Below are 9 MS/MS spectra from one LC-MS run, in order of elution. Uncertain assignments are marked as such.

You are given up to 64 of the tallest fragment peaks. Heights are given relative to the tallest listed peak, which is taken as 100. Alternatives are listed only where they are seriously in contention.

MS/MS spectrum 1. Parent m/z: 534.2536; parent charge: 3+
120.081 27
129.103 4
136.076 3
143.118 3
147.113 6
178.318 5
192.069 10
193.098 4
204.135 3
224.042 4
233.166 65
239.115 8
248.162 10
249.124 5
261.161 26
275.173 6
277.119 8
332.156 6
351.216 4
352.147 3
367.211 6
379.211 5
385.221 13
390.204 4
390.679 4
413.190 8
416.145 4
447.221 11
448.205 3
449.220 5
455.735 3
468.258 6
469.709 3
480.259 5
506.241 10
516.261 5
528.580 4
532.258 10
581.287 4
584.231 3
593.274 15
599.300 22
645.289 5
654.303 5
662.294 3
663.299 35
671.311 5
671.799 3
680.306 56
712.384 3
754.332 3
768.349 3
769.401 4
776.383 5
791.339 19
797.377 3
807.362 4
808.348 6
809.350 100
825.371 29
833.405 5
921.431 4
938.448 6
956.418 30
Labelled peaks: 147.113 y1; 248.162 y2; 385.221 y3; 532.258 y4; 663.299 y5; 332.156 y5 2+; 776.383 y6; 833.405 y7; 680.306 y11 2+; 379.211 b4; 480.259 b5; 654.303 b6; 768.349 b7; 825.371 b8; 413.190 b8 2+; 938.448 b9; 129.103 y1-H2O; 367.211 y3-H2O; 468.258 y4-CH4SO; 599.300 y5-CH4SO; 645.289 y5-H2O; 712.384 y6-CH4SO; 769.401 y7-CH4SO; 807.362 b8-H2O; 808.348 b8-NH3; 921.431 b9-NH3; 351.216 a4; 797.377 a8; 528.580 precursor-NH3 3+; 416.145 MM[+15.9949]H internal
Peptide matches:
#1 AGIHTC[+71.0371]NGLMM[+15.9949]HTK (confidence 80%)
#2 AGIHTC[+71.0371]NGLM[+15.9949]MHTK (confidence 20%)
These differ only in where the modification sits.

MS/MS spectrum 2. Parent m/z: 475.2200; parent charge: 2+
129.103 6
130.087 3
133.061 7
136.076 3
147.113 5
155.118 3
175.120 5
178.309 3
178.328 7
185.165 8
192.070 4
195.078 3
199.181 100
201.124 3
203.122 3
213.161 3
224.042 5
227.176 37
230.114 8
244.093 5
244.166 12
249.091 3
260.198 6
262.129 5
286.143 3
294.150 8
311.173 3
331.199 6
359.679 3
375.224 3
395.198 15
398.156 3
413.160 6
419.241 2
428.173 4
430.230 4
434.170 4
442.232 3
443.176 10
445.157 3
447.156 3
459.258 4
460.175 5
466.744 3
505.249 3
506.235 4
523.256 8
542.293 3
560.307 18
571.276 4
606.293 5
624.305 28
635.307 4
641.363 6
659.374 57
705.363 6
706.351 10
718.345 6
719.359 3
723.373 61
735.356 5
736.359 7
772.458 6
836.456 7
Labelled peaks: 147.113 y1; 260.198 y2; 375.224 y3; 635.307 y5; 706.351 y6; 244.093 b2; 129.103 y1-H2O; 130.087 y1-NH3
Peptide matches:
#1 DQAMEDIK (confidence 55%)
#2 none of these (confidence 45%)

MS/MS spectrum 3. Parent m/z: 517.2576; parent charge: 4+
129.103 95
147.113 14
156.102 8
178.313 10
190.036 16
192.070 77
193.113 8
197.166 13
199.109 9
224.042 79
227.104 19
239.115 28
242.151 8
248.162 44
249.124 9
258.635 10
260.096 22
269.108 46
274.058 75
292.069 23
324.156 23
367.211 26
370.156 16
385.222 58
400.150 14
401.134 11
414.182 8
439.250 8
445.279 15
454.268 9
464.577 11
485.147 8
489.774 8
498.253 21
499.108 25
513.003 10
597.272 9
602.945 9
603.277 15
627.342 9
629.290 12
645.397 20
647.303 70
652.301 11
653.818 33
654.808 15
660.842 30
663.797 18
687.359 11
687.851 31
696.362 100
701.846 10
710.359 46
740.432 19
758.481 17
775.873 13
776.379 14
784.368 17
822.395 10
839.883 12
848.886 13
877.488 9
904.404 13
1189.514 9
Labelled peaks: 147.113 y1; 248.162 y2; 385.222 y3; 193.113 y3 2+; 258.635 y4 2+; 647.303 y5; 324.156 y5 2+; 1189.514 y10; 663.797 y11 2+; 784.368 y14 2+; 848.886 y15 2+; 627.342 b6; 740.432 b7; 877.488 b8; 439.250 b8 2+; 489.774 b9 2+; 653.818 b12 2+; 710.359 b13 2+; 775.873 b14 2+; 129.103 y1-H2O; 367.211 y3-H2O; 498.253 y4-H2O; 629.290 y5-H2O; 839.883 y15-H2O 2+; 904.404 y16-NH3 2+; 701.846 b13-NH3 2+; 513.003 precursor-NH3 4+; 242.151 AGI internal; 370.156 MHT internal; 400.150 MMH internal; 776.379 b14 2+ iso1
Peptide matches:
#1 KLQEAGIHTC[+71.0371]N[-17.0265]GLMMHTK (confidence 70%)
#2 none of these (confidence 30%)

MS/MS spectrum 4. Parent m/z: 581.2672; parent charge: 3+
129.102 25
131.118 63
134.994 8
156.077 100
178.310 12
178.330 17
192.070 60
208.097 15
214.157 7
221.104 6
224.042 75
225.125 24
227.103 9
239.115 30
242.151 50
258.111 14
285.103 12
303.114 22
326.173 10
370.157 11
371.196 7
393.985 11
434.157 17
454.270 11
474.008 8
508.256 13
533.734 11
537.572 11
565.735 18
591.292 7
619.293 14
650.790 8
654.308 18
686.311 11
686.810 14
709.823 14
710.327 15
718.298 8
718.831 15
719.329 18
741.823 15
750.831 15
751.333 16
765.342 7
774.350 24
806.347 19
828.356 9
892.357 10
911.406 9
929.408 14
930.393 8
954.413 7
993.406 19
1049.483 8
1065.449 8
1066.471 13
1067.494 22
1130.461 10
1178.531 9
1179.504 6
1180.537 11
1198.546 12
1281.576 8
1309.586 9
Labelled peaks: 156.077 y1; 303.114 y2; 434.157 y3; 892.357 y7; 993.406 y8; 1130.461 y9; 565.735 y9 2+; 650.790 y11 2+; 686.311 y12 2+; 750.831 y13 2+; 242.151 b2; 371.196 b3; 239.115 y2-CH4SO; 285.103 y2-H2O; 370.157 y3-CH4SO; 654.308 y6-CH4SO; 828.356 y7-CH4SO; 929.408 y8-CH4SO; 1066.471 y9-CH4SO; 533.734 y9-CH4SO 2+; 718.831 y13-CH4SO 2+; 741.823 y13-H2O 2+; 806.347 y14-NH3 2+; 225.125 b2-NH3; 1178.531 b11-NH3; 214.157 a2; 258.111 EAG internal; 686.810 y12 2+ iso1; 719.329 y13-CH4SO 2+ iso1; 751.333 y13 2+ iso1
Peptide matches:
#1 LQEAGIHTC[+71.0371]NGLMM[+15.9949]H (confidence 98%)

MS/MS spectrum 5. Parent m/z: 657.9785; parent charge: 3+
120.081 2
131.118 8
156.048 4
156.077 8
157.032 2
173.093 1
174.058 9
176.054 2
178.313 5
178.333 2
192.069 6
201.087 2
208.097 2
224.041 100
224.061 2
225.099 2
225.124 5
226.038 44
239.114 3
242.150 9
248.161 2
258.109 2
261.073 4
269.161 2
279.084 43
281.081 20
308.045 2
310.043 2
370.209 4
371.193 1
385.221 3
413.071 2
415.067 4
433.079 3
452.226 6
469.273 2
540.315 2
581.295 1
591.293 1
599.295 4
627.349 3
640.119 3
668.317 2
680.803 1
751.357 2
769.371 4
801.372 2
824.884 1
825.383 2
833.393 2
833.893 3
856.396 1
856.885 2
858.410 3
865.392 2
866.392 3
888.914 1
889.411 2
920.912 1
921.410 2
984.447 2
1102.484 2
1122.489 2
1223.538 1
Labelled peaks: 248.161 y2; 385.221 y3; 833.393 y7; 1122.489 y9; 1223.538 y10; 680.803 y11 2+; 801.372 y14 2+; 242.150 b2; 371.193 b3; 769.371 y14-CH4SO 2+; 856.885 y15-H2O 2+; 920.912 y16-H2O 2+; 921.410 y16-NH3 2+; 225.124 b2-NH3
Peptide matches:
#1 LQEAGIHTC[+71.0371]N[+0.9840]GLMM[+15.9949]HTK (confidence 40%)
#2 LQEAGIHTC[+71.0371]N[+0.9840]GLM[+15.9949]MHTK (confidence 40%)
#3 none of these (confidence 20%)
These differ only in where the modification sits.

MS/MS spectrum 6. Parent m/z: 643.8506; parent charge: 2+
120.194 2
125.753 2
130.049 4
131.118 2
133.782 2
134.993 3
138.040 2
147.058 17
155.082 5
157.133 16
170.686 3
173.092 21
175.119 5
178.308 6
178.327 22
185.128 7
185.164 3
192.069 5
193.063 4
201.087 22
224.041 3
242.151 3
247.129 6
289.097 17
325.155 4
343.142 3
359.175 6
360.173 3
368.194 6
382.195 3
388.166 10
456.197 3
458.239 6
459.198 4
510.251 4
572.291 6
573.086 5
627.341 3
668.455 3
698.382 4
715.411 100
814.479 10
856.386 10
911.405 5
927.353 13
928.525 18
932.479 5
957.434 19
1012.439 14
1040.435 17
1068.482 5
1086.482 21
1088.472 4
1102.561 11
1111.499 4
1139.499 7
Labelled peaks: 175.119 y1; 715.411 y7; 814.479 y8; 928.525 y9; 1102.561 y10; 185.128 b2; 359.175 b3; 572.291 b5; 698.382 y7-NH3; 456.197 b4-NH3; 157.133 a2; 368.194 NVPG internal; 388.166 C[+71.0371]NV internal
Peptide matches:
#1 AIC[+71.0371]NVPGSSLVR (confidence 90%)

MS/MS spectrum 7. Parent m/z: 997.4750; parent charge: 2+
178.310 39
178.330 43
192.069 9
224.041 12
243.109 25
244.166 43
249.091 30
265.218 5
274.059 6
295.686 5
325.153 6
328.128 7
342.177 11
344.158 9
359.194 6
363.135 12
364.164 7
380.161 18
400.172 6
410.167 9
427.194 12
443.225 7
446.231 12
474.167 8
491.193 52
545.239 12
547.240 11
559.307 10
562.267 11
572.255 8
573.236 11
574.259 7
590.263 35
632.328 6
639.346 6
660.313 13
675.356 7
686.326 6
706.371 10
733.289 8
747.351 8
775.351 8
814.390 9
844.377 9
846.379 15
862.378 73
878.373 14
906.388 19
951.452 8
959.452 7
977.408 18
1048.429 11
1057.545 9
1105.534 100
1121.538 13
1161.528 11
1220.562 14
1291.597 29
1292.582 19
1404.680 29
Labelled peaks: 244.166 y2; 359.194 y3; 446.231 y4; 559.307 y5; 706.371 y6; 951.452 y9; 1105.534 y11; 1220.562 y12; 1291.597 y13; 1404.680 y14; 249.091 b2; 363.135 b3; 491.193 b4; 590.263 b5; 427.194 b4-CH4SO; 474.167 b4-NH3; 572.255 b5-H2O; 573.236 b5-NH3; 639.346 b6-CH4SO; 686.326 b6-NH3; 562.267 a5; 243.109 NQ internal; 342.177 NQV internal; 344.158 TNQ internal; 443.225 TNQV internal
Peptide matches:
#1 M[+15.9949]TNQVIADPGGGMFISDPK (confidence 99%)

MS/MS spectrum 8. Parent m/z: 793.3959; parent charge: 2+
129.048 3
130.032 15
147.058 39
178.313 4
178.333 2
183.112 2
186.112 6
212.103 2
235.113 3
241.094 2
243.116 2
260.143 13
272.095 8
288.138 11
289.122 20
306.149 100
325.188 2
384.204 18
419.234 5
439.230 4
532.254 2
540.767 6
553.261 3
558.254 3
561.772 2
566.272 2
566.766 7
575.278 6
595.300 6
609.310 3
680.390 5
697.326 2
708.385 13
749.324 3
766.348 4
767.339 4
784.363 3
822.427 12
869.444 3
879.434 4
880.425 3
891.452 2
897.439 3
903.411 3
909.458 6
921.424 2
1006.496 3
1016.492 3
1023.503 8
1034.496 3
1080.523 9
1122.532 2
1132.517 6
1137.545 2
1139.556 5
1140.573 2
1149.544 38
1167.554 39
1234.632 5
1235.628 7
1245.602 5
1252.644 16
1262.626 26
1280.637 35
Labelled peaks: 306.149 y2; 419.234 y3; 384.204 b3; 595.300 b5; 708.385 b6; 822.427 b7; 909.458 b8; 1023.503 b9; 1080.523 b10; 540.767 b10 2+; 1167.554 b11; 1280.637 b12; 288.138 y2-H2O; 891.452 b8-H2O; 532.254 b10-NH3 2+; 1149.544 b11-H2O; 575.278 b11-H2O 2+; 1262.626 b12-H2O; 680.390 a6; 1139.556 a11; 1252.644 a12; 212.103 PN internal; 325.188 PNI internal; 439.230 PNIN internal
Peptide matches:
#1 VFHPNINSNGSIC[+71.0371]L (confidence 99%)

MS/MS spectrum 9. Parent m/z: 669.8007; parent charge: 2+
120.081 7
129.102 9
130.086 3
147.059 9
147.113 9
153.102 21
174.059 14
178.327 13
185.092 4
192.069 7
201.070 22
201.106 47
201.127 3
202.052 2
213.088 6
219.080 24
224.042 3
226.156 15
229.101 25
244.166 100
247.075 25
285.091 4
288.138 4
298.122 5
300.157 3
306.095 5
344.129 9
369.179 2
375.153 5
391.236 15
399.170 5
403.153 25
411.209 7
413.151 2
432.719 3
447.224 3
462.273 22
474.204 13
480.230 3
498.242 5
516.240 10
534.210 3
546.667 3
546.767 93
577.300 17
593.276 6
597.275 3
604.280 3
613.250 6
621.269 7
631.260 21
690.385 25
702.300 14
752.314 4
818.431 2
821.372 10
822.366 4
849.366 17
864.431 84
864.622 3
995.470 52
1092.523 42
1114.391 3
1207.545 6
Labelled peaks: 147.113 y1; 244.166 y2; 391.236 y3; 462.273 y4; 577.300 y5; 690.385 y6; 864.431 y7; 432.719 y7 2+; 995.470 y8; 498.242 y8 2+; 1092.523 y9; 546.767 y9 2+; 1207.545 y10; 604.280 y10 2+; 247.075 b2; 344.129 b3; 129.102 y1-H2O; 130.086 y1-NH3; 226.156 y2-H2O; 219.080 a2; 185.092 DP-CO internal; 201.106 PM-CO internal; 213.088 DP internal; 229.101 PM internal; 288.138 C[+71.0371]L internal; 300.157 LDA internal; 306.095 MC[+71.0371] internal; 447.224 LDAF internal; 474.204 C[+71.0371]LDA internal; 534.210 MC[+71.0371]LD internal; 631.260 PMC[+71.0371]LD internal; 702.300 PMC[+71.0371]LDA internal; 120.081 F immonium
Peptide matches:
#1 MDPMC[+71.0371]LDAFPK (confidence 99%)

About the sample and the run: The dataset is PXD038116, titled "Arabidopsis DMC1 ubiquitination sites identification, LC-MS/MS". Conditions of this sample: organism: Arabidopsis thaliana; material: recombinant DMC1 protein purified from Escherichia coli; treatment: in vitro ubiquitination assay. The proteins had been digested by trypsin. Data acquired on Orbitrap Fusion Lumos.